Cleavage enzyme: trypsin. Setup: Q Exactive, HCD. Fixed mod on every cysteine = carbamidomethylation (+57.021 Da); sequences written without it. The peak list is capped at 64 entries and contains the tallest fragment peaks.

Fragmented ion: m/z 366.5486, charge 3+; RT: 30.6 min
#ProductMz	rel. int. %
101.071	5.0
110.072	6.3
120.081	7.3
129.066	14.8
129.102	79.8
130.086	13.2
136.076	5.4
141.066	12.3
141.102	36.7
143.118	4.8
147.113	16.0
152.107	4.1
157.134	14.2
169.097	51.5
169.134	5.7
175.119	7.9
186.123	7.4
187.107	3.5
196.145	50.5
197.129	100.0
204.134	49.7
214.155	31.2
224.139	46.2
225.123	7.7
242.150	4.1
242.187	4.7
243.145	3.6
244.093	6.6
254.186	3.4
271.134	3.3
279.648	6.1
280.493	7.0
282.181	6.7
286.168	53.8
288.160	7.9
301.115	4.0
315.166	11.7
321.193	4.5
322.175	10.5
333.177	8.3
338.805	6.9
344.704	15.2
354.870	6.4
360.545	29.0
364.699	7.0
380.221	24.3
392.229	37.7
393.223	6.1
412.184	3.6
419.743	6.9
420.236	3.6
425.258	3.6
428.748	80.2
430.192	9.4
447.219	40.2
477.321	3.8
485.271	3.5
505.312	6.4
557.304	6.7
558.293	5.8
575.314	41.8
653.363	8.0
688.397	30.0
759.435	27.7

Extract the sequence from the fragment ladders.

Precursor: m/z 366.5486; charge: 3+; neutral mass: 1096.624 Da.

For the y series, read from the C-terminus and start from water plus a proton (19.018):
y1 147.113: +128.095 = K
y2 204.134: +57.021 = G
y3 333.177: +129.043 = E
y4 447.219: +114.042 = N
y5 575.314: +128.095 = K
y6 688.397: +113.083 = L/I
y7 759.435: +71.038 = A
From: last y ion; to: whole peptide (MH+); difference: 338.20 = a stretch that the mass alone does not identify

Partial sequence: {338.20}ALKNEGK. Leu and Ile weigh the same, so both are written L.

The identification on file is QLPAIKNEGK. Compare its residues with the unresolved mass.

The gap of 338.20 is QLP, calculated 338.195.
Total: 1096.624 Da calculated, 1096.624 Da from the precursor.

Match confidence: very high
Interpreted peaks: 147.11 is y1, 204.13 is y2, 333.18 is y3, 447.22 is y4, 575.31 is y5, 288.16 is y5 2+, 688.40 is y6, 344.70 is y6 2+, 759.44 is y7, 380.22 is y7 2+, 428.75 is y8 2+, 286.17 is y8 3+, 242.15 is b2, 129.10 is y1-H2O, 130.09 is y1-NH3, 186.12 is y2-H2O, 187.11 is y2-NH3, 315.17 is y3-H2O, 430.19 is y4-NH3, 557.30 is y5-H2O, 558.29 is y5-NH3, 279.65 is y5-NH3 2+, 419.74 is y8-H2O 2+, 420.24 is y8-NH3 2+, 224.14 is b2-H2O, 225.12 is b2-NH3, 321.19 is b3-H2O, 322.18 is b3-NH3, 392.23 is b4-H2O, 505.31 is b5-H2O, 101.07 is a1, 214.16 is a2, 360.55 is precursor-H2O 3+, 141.10 is internal PA-CO, 169.10 is internal PA, 242.19 is internal IK, 243.15 is internal KN, 244.09 is internal NE, 282.18 is internal LPA, 301.12 is internal NEG, 485.27 is internal IKNE, 653.36 is internal PAIKNE